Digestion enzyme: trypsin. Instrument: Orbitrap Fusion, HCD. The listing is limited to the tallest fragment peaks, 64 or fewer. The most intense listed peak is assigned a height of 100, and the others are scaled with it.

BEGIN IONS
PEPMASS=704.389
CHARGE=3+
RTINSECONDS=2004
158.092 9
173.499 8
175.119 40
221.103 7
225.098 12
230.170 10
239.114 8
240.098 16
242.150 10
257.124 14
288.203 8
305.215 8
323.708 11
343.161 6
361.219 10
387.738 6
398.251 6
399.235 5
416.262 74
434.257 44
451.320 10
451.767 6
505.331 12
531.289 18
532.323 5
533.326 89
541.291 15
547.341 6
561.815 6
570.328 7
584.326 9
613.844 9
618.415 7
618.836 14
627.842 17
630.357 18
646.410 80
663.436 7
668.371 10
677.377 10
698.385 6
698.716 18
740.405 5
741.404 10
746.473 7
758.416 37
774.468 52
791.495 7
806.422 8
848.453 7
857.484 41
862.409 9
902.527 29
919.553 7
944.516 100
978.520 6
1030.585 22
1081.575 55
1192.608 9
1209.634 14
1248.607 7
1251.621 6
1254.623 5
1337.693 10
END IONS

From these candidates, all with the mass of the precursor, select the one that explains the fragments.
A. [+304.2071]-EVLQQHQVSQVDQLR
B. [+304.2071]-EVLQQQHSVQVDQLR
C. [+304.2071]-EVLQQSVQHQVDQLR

B
Matched ions (b and y): 18 for A, 23 for B and 17 for C.

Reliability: 99%
Peaks accounted for: 158.092 is y1-NH3 | 175.119 is y1 | 225.098 is internal HS | 242.150 is internal LQ | 257.124 is internal QQ | 288.203 is y2 | 305.215 is intact tag | 343.161 is internal QVD | 398.251 is y3-H2O | 399.235 is y3-NH3 | 416.262 is y3 | 434.257 is b1 | 505.331 is a2 | 531.289 is y4 | 533.326 is b2 | 541.291 is y9^2 | 584.326 is b7^2 | 618.415 is a3 | 618.836 is b8-H2O^2 | 627.842 is b8^2 | 630.357 is y5 | 646.410 is b3 | 668.371 is b9-H2O^2 | 677.377 is b9^2 | 698.385 is prec-H2O^3 | 698.716 is prec-NH3^3 | 740.405 is y6-H2O | 741.404 is b10^2 | 746.473 is a4 | 758.416 is y6 | 774.468 is b4 | 848.453 is b12^2 | 857.484 is y7 | 902.527 is b5 | 944.516 is y8 | 1030.585 is b6 | 1081.575 is y9 | 1192.608 is y10-NH3 | 1209.634 is y10 | 1337.693 is y11